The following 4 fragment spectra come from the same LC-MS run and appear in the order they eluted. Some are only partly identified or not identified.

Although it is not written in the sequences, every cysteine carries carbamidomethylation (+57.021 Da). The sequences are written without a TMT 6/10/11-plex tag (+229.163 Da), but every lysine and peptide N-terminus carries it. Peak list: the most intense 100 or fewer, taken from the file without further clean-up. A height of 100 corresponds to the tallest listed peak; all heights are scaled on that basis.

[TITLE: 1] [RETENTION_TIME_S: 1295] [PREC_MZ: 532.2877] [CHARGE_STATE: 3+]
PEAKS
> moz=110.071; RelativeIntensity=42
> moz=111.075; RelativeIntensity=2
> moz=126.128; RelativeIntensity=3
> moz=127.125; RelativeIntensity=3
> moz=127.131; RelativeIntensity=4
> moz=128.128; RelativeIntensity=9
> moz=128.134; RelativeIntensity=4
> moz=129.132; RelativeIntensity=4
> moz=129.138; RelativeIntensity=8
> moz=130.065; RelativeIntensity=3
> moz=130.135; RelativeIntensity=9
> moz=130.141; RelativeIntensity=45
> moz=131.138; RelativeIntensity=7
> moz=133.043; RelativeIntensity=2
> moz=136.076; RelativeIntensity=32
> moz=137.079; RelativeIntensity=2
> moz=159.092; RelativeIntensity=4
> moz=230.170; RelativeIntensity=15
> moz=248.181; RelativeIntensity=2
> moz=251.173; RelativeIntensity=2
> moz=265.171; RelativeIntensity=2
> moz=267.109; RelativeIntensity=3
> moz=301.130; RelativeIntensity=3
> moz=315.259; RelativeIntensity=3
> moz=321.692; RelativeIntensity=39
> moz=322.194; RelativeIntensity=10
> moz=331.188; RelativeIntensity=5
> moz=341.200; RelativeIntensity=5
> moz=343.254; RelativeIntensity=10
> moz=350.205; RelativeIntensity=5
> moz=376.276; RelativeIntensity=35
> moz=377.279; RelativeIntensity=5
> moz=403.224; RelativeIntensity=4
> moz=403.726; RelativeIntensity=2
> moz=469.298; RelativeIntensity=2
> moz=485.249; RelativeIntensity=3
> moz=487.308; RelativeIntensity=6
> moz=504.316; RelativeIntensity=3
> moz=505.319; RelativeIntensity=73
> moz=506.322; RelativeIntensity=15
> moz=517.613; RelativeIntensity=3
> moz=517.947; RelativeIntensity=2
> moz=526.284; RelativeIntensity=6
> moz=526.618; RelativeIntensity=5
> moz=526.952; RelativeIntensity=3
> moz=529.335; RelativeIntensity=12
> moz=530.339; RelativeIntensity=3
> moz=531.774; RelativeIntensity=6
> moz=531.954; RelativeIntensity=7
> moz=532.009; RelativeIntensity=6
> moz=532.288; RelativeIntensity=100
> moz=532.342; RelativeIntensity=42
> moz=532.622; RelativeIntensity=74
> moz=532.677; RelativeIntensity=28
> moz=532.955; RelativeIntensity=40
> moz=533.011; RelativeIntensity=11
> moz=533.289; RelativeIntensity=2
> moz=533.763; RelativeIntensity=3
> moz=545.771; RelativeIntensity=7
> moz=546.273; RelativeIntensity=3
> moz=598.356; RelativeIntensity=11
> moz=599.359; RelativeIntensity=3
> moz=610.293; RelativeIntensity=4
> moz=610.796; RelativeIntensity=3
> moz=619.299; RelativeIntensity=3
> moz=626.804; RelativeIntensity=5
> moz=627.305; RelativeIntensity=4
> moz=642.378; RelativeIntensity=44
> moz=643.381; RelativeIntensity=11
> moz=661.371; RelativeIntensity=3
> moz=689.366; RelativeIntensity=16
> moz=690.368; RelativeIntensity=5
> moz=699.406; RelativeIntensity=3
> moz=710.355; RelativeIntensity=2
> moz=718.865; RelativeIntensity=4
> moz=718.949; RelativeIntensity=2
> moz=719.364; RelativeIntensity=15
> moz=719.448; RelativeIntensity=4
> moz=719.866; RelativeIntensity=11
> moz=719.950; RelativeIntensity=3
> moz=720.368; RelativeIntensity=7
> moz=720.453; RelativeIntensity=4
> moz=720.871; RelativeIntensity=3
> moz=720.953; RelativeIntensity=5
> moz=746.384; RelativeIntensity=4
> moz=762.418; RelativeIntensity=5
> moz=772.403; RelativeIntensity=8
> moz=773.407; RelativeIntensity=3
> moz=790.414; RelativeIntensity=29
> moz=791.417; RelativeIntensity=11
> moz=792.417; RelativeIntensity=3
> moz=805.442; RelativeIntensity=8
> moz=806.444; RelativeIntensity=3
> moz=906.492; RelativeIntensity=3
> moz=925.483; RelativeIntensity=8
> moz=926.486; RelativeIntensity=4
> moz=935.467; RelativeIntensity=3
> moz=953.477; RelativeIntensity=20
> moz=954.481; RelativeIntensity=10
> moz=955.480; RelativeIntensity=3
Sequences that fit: {"LWCTYHEK": "near certain, 99%"}
Calculated mass: 1593.8379 Da | Precursor mass error: +2.1 ppm | Matched intensity: 80% | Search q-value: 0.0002 | Residues the ladder does not order: none
Marked peaks:
376.276 y1 +K
505.319 y2 +E
642.378 y3 +H
321.692 y3++
805.442 y4 +Y
403.224 y4++
906.492 y5 +T
626.804 y7++ +WC
343.254 b1 +L
529.335 b2 +W
689.366 b3 +C
790.414 b4 +T
953.477 b5 +Y
545.771 b6++ +H
610.293 b7++ +E
487.308 y2-H2O
772.403 b4-H2O
935.467 b5-H2O
315.259 a1
661.371 a3
762.418 a4
925.483 a5
526.284 prec-H2O+++
532.288 prec+++
267.109 HE internal
301.130 YH internal
110.071 Imm-H
133.043 Imm-C(cam)
136.076 Imm-Y
159.092 Imm-W
230.170 intact tag
126.128 reporter
127.125 reporter
127.131 reporter
128.128 reporter
128.134 reporter
129.132 reporter
129.138 reporter
130.135 reporter
130.141 reporter
131.138 reporter
111.075 Imm-H isotope
137.079 Imm-Y isotope
322.194 y3++ isotope
377.279 y1 isotope
403.726 y4++ isotope
506.322 y2 isotope
526.618 prec-H2O+++ isotope
526.952 prec-H2O+++ 2nd isotope
530.339 b2 isotope
532.622 prec+++ isotope
532.955 prec+++ 2nd isotope
533.289 prec+++ 3rd isotope
546.273 b6++ isotope
610.796 b7++ isotope
627.305 y7++ isotope
643.381 y3 isotope
690.368 b3 isotope
773.407 b4-H2O isotope
791.417 b4 isotope
792.417 b4 2nd isotope
806.444 y4 isotope
926.486 a5 isotope
954.481 b5 isotope
955.480 b5 2nd isotope

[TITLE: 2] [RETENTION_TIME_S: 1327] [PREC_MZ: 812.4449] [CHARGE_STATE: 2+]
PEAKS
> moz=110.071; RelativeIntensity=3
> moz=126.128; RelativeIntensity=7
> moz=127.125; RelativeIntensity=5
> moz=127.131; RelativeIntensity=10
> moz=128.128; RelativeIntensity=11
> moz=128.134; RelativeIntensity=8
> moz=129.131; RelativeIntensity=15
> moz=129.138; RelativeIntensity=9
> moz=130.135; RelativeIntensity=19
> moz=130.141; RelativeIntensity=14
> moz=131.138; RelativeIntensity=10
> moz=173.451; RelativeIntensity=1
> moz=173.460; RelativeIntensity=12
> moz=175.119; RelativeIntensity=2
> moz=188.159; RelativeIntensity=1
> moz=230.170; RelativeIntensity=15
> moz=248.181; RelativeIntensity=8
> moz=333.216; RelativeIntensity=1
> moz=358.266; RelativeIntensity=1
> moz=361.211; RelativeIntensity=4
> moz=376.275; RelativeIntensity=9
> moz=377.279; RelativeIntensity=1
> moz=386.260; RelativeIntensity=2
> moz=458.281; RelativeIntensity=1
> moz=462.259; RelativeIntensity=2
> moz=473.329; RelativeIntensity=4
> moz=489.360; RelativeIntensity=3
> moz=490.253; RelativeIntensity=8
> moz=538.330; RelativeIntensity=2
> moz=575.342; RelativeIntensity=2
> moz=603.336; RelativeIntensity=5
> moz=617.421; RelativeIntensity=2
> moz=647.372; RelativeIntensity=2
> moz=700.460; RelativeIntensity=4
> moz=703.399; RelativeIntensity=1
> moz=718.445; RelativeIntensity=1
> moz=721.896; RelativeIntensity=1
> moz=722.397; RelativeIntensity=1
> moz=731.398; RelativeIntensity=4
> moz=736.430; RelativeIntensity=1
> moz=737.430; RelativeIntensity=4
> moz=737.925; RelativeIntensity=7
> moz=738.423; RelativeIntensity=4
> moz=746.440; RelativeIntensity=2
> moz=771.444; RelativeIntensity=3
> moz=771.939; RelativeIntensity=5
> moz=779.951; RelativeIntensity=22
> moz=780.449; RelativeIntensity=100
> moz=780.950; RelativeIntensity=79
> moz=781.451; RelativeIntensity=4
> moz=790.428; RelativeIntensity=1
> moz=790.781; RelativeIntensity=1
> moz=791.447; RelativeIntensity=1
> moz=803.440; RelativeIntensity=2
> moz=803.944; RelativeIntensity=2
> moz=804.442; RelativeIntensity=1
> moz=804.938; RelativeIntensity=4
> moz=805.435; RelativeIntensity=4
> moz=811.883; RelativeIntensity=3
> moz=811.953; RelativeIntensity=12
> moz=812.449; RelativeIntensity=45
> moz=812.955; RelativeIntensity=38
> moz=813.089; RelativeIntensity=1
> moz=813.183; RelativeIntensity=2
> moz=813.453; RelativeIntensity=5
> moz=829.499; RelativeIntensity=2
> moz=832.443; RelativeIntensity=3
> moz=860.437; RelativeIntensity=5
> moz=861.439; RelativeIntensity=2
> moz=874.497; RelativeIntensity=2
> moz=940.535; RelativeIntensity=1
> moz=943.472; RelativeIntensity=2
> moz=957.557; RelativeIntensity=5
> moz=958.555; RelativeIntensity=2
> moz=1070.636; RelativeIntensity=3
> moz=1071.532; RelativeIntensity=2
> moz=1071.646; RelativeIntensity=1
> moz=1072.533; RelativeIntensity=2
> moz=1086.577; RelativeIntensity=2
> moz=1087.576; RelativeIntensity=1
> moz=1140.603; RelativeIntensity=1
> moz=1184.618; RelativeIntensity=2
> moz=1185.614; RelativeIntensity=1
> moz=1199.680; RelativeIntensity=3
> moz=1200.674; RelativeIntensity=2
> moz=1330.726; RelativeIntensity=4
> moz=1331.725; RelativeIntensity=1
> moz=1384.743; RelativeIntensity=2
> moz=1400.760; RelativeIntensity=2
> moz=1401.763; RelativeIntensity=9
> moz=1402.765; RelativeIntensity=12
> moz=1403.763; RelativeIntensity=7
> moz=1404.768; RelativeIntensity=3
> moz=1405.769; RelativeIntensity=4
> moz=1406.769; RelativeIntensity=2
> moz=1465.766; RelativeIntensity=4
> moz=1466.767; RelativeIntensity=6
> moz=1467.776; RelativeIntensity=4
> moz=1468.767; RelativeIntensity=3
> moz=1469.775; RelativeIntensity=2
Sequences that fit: {"MEIQEM[Oxidation]QLK": "toss-up, 55%", "MELQEM[Oxidation]QLK": "long shot, 35%"}
These differ only by I and L, which have the same mass.
Marked peaks under the best match:
376.275 y1 +K
489.360 y2 +L
617.421 y3 +Q
361.211 b1 +M
490.253 b2 +E
603.336 b3 +I
731.398 b4 +Q
860.437 b5 +E
358.266 y1-H2O
700.460 y4-CH4SO
746.440 y4-H2O
829.499 y5-CH4SO
957.557 y6-CH4SO
1070.636 y7-CH4SO
1199.680 y8-CH4SO
943.472 b6-CH4SO
1071.532 b7-CH4SO
1184.618 b8-CH4SO
333.216 a1
462.259 a2
575.342 a3
703.399 a4
832.443 a5
780.449 prec-CH4SO++
803.440 prec-H2O++
812.449 prec++
230.170 intact tag
126.128 reporter
127.125 reporter
127.131 reporter
128.128 reporter
128.134 reporter
129.131 reporter
129.138 reporter
130.135 reporter
130.141 reporter
131.138 reporter
377.279 y1 isotope
780.950 prec-CH4SO++ isotope
781.451 prec-CH4SO++ 2nd isotope
803.944 prec-H2O++ isotope
804.442 prec-H2O++ 2nd isotope
812.955 prec++ isotope
813.453 prec++ 2nd isotope
861.439 b5 isotope
958.555 y6-CH4SO isotope
1071.646 y7-CH4SO isotope
1072.533 b7-CH4SO isotope
1185.614 b8-CH4SO isotope
1200.674 y8-CH4SO isotope

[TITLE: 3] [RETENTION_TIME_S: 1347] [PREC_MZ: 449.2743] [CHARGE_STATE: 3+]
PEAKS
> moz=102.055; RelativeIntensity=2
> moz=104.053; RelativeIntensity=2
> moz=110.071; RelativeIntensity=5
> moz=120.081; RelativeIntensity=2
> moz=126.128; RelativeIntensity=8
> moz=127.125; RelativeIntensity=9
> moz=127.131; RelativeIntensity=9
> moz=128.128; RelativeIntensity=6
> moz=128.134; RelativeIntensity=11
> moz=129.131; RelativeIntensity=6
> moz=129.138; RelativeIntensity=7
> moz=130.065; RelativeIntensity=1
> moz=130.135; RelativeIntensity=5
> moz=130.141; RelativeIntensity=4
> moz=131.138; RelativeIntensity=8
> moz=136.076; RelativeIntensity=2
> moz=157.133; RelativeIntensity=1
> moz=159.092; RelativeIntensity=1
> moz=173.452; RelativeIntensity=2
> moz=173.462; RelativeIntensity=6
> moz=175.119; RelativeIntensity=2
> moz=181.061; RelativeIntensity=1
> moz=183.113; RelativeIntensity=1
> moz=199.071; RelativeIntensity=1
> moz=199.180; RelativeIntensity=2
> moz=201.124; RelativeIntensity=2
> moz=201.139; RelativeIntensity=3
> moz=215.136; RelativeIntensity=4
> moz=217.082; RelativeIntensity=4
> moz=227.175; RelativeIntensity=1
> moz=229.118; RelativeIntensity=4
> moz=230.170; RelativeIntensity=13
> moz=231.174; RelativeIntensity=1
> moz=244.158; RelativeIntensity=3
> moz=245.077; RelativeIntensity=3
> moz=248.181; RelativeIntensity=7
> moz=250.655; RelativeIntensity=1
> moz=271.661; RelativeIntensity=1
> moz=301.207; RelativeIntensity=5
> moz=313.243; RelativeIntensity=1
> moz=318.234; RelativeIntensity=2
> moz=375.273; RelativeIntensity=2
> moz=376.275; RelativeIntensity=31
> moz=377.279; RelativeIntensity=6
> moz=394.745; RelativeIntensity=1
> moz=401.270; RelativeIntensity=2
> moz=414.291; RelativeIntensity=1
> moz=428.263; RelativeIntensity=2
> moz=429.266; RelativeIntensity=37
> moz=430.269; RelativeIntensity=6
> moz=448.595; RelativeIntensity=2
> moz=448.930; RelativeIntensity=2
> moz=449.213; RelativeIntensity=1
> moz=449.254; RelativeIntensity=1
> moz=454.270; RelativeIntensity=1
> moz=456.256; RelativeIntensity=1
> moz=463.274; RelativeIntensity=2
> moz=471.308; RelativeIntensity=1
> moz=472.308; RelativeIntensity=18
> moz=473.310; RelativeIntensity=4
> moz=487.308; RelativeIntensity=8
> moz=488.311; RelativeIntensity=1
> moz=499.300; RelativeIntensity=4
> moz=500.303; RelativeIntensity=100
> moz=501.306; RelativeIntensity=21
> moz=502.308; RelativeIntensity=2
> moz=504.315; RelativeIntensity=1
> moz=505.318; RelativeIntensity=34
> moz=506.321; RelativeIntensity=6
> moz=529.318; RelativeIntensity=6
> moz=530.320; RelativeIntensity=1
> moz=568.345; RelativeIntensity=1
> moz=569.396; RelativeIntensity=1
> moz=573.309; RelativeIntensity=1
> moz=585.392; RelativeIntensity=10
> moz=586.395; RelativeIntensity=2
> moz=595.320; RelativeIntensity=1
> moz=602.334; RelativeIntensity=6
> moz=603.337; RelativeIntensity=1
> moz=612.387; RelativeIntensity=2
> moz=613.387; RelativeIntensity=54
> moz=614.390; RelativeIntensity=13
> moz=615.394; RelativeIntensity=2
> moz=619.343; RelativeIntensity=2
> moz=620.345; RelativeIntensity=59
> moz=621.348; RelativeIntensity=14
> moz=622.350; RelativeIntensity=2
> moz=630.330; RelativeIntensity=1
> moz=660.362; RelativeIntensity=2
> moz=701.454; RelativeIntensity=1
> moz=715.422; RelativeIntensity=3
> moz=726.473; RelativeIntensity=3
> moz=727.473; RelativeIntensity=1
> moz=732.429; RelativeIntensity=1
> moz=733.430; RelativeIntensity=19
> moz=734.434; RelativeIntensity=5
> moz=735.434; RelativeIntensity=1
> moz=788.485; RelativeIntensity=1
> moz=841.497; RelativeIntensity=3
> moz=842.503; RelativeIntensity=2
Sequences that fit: {"AQALLDEK": "near certain, 99%"}
Calculated mass: 1344.8019 Da | Precursor mass error: -0.6 ppm | Matched intensity: 87% | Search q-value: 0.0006 | Residues the ladder does not order: none
Marked peaks:
376.275 y1 +K
505.318 y2 +E
620.345 y3 +D
733.430 y4 +L
301.207 b1 +A
429.266 b2 +Q
500.303 b3 +A
613.387 b4 +L
726.473 b5 +L
841.497 b6 +D
487.308 y2-H2O
244.158 y2-H2O++
602.334 y3-H2O
715.422 y4-H2O
401.270 a2
472.308 a3
585.392 a4
199.180 LL-CO internal
201.124 LD-CO internal
217.082 DE-CO internal
227.175 LL internal
229.118 LD internal
245.077 DE internal
102.055 Imm-E
230.170 intact tag
126.128 reporter
127.125 reporter
127.131 reporter
128.128 reporter
128.134 reporter
129.131 reporter
129.138 reporter
130.135 reporter
130.141 reporter
131.138 reporter
231.174 intact tag isotope
377.279 y1 isotope
430.269 b2 isotope
473.310 a3 isotope
488.311 y2-H2O isotope
501.306 b3 isotope
502.308 b3 2nd isotope
506.321 y2 isotope
586.395 a4 isotope
603.337 y3-H2O isotope
614.390 b4 isotope
615.394 b4 2nd isotope
621.348 y3 isotope
622.350 y3 2nd isotope
727.473 b5 isotope
734.434 y4 isotope
735.434 y4 2nd isotope
842.503 b6 isotope

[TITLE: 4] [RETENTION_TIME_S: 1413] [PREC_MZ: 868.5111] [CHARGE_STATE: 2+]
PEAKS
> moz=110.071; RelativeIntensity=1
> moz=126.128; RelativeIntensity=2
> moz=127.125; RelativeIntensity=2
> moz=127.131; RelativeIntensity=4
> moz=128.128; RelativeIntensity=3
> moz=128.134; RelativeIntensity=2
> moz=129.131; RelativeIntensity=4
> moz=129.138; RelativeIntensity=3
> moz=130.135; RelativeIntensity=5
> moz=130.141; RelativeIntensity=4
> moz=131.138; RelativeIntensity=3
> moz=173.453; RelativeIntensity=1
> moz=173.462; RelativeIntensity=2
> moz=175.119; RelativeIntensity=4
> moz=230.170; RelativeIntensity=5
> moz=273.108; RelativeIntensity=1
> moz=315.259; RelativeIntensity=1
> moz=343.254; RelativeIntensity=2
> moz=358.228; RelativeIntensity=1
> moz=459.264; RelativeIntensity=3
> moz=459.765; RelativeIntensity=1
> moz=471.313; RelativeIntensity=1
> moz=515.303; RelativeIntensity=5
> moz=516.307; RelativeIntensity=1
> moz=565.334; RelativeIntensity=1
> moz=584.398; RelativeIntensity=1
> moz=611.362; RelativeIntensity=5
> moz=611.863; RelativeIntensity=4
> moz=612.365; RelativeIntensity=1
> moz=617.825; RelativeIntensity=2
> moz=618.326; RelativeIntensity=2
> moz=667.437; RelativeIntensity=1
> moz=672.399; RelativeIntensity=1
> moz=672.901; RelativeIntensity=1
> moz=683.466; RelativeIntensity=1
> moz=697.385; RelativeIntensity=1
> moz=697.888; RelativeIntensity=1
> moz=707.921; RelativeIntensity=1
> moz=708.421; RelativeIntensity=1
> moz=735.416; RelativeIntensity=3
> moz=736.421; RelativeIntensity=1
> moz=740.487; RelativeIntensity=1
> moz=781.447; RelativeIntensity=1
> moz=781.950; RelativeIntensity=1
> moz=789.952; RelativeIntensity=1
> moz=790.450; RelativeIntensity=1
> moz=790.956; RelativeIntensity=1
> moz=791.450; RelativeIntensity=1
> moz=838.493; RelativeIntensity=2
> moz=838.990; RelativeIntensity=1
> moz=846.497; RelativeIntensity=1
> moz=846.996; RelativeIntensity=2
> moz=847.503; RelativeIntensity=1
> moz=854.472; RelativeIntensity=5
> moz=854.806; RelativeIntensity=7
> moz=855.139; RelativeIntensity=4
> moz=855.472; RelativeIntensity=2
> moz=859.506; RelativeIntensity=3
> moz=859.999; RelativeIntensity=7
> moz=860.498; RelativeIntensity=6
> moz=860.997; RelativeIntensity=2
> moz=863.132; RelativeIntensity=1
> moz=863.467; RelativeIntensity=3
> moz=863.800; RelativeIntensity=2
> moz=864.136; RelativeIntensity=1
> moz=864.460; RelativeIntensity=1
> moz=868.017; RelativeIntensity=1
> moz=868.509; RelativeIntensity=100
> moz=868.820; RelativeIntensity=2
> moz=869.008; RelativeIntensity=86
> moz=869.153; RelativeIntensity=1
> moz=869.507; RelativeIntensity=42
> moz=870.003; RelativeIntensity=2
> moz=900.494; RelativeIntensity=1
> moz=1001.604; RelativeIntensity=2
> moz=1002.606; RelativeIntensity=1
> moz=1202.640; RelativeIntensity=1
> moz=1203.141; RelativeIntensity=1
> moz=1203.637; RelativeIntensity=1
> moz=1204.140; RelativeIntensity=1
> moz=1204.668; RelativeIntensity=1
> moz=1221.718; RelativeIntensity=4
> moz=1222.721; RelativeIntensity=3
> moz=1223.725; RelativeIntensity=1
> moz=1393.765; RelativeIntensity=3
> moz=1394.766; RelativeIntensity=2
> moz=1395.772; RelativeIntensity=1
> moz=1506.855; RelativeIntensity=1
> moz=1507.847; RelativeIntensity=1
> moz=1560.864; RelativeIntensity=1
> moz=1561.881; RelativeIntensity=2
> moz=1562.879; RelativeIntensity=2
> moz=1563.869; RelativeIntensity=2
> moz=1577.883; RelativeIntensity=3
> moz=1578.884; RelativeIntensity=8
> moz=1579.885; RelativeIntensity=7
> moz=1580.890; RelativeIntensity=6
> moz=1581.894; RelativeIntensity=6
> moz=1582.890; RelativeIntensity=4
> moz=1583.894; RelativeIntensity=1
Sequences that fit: {"IGDKEGALTAFR": "near certain, 99%"}
Calculated mass: 1735.0034 Da | Precursor mass error: +2.4 ppm | Matched intensity: 76% | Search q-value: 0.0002 | Residues the ladder does not order: G2-D3, K4-E5, G6-A7, L8-T9
Marked peaks:
175.119 y1 +R
735.416 y7
1221.718 y9 +KE
611.362 y9++
1393.765 y11 +GD
697.385 y11++
343.254 b1 +I
515.303 b3 +GD
1001.604 b5 +KE
565.334 b7++ +GA
672.399 b9++ +LT
707.921 b10++ +A
781.447 b11++ +F
315.259 a1
859.506 prec-H2O++
859.999 prec-NH3++
868.509 prec++
230.170 intact tag
126.128 reporter
127.125 reporter
127.131 reporter
128.128 reporter
128.134 reporter
129.131 reporter
129.138 reporter
130.135 reporter
130.141 reporter
131.138 reporter
516.307 b3 isotope
611.863 y9++ isotope
612.365 y9++ 2nd isotope
672.901 b9++ isotope
697.888 y11++ isotope
708.421 b10++ isotope
736.421 y7 isotope
781.950 b11++ isotope
860.498 prec-NH3++ isotope
860.997 prec-NH3++ 2nd isotope
869.008 prec++ isotope
869.507 prec++ 2nd isotope
870.003 prec++ 3rd isotope
1002.606 b5 isotope
1222.721 y9 isotope
1223.725 y9 2nd isotope
1394.766 y11 isotope
1395.772 y11 2nd isotope

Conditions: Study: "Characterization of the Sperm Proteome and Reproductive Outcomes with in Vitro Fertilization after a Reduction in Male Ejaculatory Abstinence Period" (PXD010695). Origin (species): Homo sapiens. Experimental condition: material: sperm from semen; clinical group: normal. The sample was digested using trypsin. The peptide ions were fragmented by HCD; the mass spectrometer was Orbitrap Fusion.